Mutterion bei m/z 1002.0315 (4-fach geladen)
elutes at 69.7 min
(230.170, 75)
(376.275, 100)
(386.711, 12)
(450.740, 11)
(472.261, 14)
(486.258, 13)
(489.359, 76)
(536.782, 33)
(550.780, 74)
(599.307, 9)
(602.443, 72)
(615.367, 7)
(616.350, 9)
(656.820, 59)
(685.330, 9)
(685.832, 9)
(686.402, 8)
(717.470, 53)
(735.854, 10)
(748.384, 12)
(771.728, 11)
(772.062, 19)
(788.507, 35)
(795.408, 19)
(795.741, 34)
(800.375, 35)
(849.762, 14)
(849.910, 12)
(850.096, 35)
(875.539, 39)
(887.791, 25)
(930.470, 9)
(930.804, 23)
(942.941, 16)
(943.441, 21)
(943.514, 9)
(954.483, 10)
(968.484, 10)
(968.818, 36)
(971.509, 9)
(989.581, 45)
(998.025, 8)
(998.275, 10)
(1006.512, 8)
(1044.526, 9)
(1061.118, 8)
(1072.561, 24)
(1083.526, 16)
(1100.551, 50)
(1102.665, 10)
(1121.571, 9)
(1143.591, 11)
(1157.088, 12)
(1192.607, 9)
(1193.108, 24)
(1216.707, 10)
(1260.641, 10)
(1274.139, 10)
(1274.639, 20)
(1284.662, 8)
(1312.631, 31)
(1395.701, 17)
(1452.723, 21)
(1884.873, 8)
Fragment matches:
ion	m/z
y1	376.275
y2	489.359
y3	602.443
y4	717.470
y5	788.507
y6	875.539
y7	989.581
y8	1102.665
y9	1216.707
b4²⁺	386.711
b5²⁺	450.740
b6	971.509
b6²⁺	486.258
b7	1100.551
b7²⁺	550.780
b8²⁺	599.307
b9	1312.631
b9²⁺	656.820
b10²⁺	685.330
b11²⁺	735.854
b12²⁺	800.375
b13²⁺	849.910
b15	1884.873
b15²⁺	942.941
b16²⁺	1121.571
b17²⁺	1157.088
b17³⁺	771.728
b18²⁺	1192.607
b18³⁺	795.408
b19²⁺	1274.139
b19³⁺	849.762
b6-NH3	954.483
b7-NH3	1083.526
a6	943.514
a7	1072.561
int(ADK[TMT6plex]A)	615.367
tag ion	230.170
b10²⁺ M+1	685.832
b17³⁺ M+1	772.062
b18³⁺ M+1	795.741
b19³⁺ M+1	850.096
b15²⁺ M+1	943.441
b18²⁺ M+1	1193.108
b19²⁺ M+1	1274.639
Best candidate: [TMT6plex]-QREEQAEPDGTEVADK[TMT6plex]AAYLQNLNSADLLK[TMT6plex] picked at isotope +1
Probability: 60%
Competing matches: [TMT6plex]-QREEQAEPDGTEVADK[TMT6plex]AAYLQ[Deamidated]NLNSADLLK[TMT6plex] (20%); another sequence or form (20%)
Either deamidation, or the instrument picked a heavier isotope.
Protein match: Myosin-1 (Myh1, Q5SX40); Location: 371-400; Organism: Mus musculus; Precursor neutral mass: 4004.097 Da (M+1 peak)

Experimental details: Source organism: Mus musculus. Recorded for this sample: strain: C57BL/6J; material: quadriceps muscle; extract: TiO2 phosphopeptide enrichment (acetyl-lysine flow-through); sex: female; mixed groups: young, aged, aged + Corylin, pooled reference. The enzyme used for digestion was trypsin. The peptides were measured on Orbitrap Fusion Lumos.